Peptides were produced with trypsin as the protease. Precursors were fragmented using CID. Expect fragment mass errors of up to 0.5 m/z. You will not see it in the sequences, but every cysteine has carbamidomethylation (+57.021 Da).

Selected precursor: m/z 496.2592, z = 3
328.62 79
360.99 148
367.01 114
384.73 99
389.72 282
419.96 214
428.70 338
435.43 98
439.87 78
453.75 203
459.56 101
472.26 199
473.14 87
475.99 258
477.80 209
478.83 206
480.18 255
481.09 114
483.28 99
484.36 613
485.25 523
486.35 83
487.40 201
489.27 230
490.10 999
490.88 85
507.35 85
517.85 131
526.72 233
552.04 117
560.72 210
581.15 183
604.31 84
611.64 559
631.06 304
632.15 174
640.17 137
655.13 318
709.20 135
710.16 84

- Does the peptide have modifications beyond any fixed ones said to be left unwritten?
  Reportable modification: yes; oxidation on M3.

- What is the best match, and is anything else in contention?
  AGM(+15.99)ELLFQTIYGK
Posterior probability: 99%

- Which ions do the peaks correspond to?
  367.01 [y3]; 389.72 [b7 2+]; 428.70 [y7 2+]; 453.75 [b8 2+]; 480.18 [y4]; 560.72 [b10 2+]; 581.15 [y5]; 631.06 [b6]; 709.20 [y6]

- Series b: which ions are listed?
  b6, b7, b8 and b10.